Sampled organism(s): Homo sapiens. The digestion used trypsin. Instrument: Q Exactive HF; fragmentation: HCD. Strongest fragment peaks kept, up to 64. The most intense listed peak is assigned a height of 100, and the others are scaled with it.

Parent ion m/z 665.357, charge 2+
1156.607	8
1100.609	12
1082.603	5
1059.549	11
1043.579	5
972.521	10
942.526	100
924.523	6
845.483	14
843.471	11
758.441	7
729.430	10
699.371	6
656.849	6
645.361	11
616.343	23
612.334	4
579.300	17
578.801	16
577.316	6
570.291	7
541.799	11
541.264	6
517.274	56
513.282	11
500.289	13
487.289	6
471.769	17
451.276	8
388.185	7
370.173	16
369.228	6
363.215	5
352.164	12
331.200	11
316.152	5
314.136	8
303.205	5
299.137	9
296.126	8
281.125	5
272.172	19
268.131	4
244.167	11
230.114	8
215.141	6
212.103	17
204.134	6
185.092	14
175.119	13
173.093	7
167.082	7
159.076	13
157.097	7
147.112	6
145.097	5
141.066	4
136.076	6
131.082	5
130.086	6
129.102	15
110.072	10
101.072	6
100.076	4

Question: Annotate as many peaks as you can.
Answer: 147.112 -> y1; 244.167 -> y2; 331.200 -> y3; 487.289 -> y5; 645.361 -> y7; 758.441 -> y8; 845.483 -> y9; 942.526 -> y10; 471.769 -> y10^2+; 1043.579 -> y11; 1100.609 -> y12; 159.076 -> b2; 230.114 -> b3; 388.185 -> b5; 129.102 -> y1-18; 130.086 -> y1-17; 924.523 -> y10-18; 513.282 -> y11-18^2+; 1082.603 -> y12-18; 541.799 -> y12-18^2+; 577.316 -> y13-18^2+; 141.066 -> b2-18; 212.103 -> b3-18; 370.173 -> b5-18; 131.082 -> a2; 656.849 -> prec-17^2+; 157.097 -> internal GV; 167.082 -> internal PS-18; 185.092 -> internal PS

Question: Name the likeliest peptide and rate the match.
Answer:
- ASAGTPSLSAGVSPK 0.99

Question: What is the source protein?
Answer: Histone-lysine N-methyltransferase, H3 lysine-79 specific (DOT1L, Q8TEK3), residues 1092 to 1106.